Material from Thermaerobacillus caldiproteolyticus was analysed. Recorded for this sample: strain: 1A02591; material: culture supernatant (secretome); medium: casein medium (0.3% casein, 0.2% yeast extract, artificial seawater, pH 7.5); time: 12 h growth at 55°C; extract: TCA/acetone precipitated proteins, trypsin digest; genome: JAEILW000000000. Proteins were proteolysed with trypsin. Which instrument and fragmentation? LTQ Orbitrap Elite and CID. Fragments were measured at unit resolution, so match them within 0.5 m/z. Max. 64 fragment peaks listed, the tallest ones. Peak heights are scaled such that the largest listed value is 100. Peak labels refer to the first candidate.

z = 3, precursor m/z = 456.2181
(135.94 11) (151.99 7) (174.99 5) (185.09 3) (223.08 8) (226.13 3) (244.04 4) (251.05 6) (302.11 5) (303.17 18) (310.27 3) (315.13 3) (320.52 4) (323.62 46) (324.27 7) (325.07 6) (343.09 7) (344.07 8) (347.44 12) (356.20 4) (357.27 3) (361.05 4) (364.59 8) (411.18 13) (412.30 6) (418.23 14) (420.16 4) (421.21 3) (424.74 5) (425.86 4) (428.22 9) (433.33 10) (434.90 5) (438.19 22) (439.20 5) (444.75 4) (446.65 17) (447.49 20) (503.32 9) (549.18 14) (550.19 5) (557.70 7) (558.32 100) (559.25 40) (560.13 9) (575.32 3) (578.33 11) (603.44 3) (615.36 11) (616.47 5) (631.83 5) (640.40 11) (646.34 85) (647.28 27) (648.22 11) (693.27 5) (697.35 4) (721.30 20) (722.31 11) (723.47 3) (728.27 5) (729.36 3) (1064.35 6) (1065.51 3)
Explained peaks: y2+ +KR = 303.17, y3+ +D = 418.23, y4+ +M = 549.18, y5+ +P = 646.34, y5++ = 323.62, y9++ = 615.36, b2+ +HI = 251.05, b3+ +C(cam) = 411.18, b4+ +F = 558.32, b5+ +Y = 721.30, b5++ = 361.05, b8+ +PMD = 1064.35, a2+ = 223.08, immonium Y = 135.94, y4+ isotope = 550.19, b4+ isotope = 559.25, y5+ isotope = 647.28, b5+ isotope = 722.31, b8+ isotope = 1065.51
Assignment: HIC(cam)FYPMDKR (confidence 0.99)
PTMs: carbamidomethylation on C3 | Elemental formula: C61H91N17O15S2 | Precursor error: +0.2 ppm | Explained intensity: 60% | Cleavages seen: 8 of 9 | Source protein: Coproheme decarboxylase (chdC, A0A7W0BZF9) | Order not shown by the fragments: K9-R10